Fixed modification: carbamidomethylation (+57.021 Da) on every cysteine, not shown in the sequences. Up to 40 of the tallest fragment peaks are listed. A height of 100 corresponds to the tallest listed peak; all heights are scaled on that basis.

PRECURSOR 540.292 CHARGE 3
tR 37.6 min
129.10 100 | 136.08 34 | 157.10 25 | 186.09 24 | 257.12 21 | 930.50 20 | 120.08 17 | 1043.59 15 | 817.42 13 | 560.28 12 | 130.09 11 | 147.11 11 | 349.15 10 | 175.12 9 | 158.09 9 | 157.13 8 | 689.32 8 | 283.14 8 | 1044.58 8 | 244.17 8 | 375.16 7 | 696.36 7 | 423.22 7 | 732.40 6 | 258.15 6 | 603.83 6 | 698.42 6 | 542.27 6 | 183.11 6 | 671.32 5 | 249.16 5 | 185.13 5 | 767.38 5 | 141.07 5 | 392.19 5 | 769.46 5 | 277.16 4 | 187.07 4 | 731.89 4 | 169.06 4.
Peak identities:
147.11: y1 +K
423.22: y3 +FE
560.28: y4 +H
689.32: y5 +E
817.42: y6 +K
930.50: y7 +I
1043.59: y8 +I
603.83: y9++ +Y
731.89: y12++ +ANA
157.10: b1 +(carb)-I
130.09: y1-NH3
258.15: y2-H2O
542.27: y4-H2O
671.32: y5-H2O
129.10: a1
158.09: int. AN-CO
186.09: int. AN
249.16: int. YI-CO
257.12: int. ANA
277.16: int. YI
349.15: int. NAY
120.08: immonium F
136.08: immonium Y
732.40: y12++ iso1
Top hit: (carb)-IANAYIIKEHFEK
Probability correct: 0.99
Molecular formula: C75H115N19O21
Calculated mass: 1617.8515 Da
Explained intensity: 79%
Bonds covered: 9 of 12
Taxon: Homo sapiens
Measured neutral mass: 1617.854 Da
Order not shown by the fragments: A2-A4, F11-E12

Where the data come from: organism=Homo sapiens. Recorded for this sample: material: lung tissue; clinical group: lung squamous cell carcinoma tumor; method: label-free LC-MS/MS, Q Exactive, basic reversed-phase fractionation; fraction: bRPLC fraction 03. The digest was prepared with trypsin. How were the ions fragmented? By HCD.